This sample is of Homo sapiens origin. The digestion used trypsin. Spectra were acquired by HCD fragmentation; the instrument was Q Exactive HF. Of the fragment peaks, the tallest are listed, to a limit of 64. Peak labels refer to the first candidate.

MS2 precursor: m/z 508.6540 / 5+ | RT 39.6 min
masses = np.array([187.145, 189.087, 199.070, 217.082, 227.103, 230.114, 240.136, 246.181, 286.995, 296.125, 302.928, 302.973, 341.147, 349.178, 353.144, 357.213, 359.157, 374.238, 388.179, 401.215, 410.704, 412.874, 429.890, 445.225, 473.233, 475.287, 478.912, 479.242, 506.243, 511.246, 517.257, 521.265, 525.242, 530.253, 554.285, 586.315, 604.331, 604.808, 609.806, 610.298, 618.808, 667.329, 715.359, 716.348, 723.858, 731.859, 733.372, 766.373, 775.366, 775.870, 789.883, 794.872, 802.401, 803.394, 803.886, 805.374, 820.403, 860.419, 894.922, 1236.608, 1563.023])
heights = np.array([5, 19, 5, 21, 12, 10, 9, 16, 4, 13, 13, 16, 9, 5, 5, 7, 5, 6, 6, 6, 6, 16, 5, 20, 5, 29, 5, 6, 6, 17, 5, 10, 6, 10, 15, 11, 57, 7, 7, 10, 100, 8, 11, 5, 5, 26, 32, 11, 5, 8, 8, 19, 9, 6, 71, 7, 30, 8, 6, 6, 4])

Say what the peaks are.
* 246.181 = y2 +VK
* 374.238 = y3 +Q
* 475.287 = y4 +T
* 604.331 = y5 +E
* 733.372 = y6 +E
* 820.403 = y7 +S
* 410.704 = y7(2+)
* 388.179 = b4
* 525.242 = b5 +H
* 554.285 = b10(2+)
* 1236.608 = b11 +E
* 618.808 = b11(2+)
* 412.874 = b11(3+)
* 667.329 = b12(2+) +P
* 445.225 = b12(3+)
* 731.859 = b13(2+) +E
* 775.366 = b14(2+) +S
* 517.257 = b14(3+)
* 803.886 = b15(2+) +G
* 860.419 = b16(2+) +L
* 357.213 = y3-17
* 586.315 = y5-18
* 715.359 = y6-18
* 716.348 = y6-17
* 802.401 = y7-18
* 609.806 = b11-18(2+)
* 610.298 = b11-17(2+)
* 766.373 = b14-18(2+)
* 794.872 = b15-18(2+)
* 894.922 = b17-18(2+)
* 189.087 = ES-28 internal
* 199.070 = ES-18 internal
* 217.082 = ES internal
* 227.103 = EP internal
* 230.114 = TQ internal
* 341.147 = ETQ-18 internal
* 359.157 = ETQ internal
* 775.870 = b14(2+)+i

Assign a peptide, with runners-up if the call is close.
GSKDHNIRAQEPESGLSEETQVK, almost certain

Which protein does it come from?
DNA-dependent protein kinase catalytic subunit (PRKDC, P78527), residues 4083 to 4105.

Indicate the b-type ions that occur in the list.
b4, b5, b10, b11, b12, b13, b14, b15 and b16.